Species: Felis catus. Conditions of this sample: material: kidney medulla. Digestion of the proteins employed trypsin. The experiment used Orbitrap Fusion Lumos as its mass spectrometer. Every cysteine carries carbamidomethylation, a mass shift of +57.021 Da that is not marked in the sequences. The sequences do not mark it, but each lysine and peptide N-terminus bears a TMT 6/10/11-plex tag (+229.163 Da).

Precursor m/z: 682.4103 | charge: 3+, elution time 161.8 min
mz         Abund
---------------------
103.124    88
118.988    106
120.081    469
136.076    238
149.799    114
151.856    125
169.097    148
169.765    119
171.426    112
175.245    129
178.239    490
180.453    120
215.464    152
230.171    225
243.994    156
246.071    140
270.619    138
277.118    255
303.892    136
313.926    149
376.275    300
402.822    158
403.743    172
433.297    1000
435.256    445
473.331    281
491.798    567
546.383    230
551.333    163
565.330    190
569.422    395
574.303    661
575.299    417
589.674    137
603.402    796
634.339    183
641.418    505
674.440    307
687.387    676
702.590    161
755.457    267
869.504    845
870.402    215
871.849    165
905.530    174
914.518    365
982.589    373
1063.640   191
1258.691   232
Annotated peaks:
- 120.081: imm(F)
- 230.171: whole tag
- 376.275: y1
- 433.297: y2
- 546.383: y3
- 603.402: y4
- 641.418: b4
- 674.440: y5
- 755.457: b5
- 869.504: b6
- 982.589: b7
- 1063.640: y8
- 1258.691: b9
Interpretation: ANLINNIFELAGLGK
Confidence: very high
Chemical formula: C88[13C]8H159N21[15N]2O25
Theoretical neutral mass: 2044.2087 Da
Precursor mass error: +0.2 ppm
Explained intensity: 40%
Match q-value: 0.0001
Measured neutral mass: 2044.209 Da
Residues whose order the peaks leave open: A1-I4, F8-E9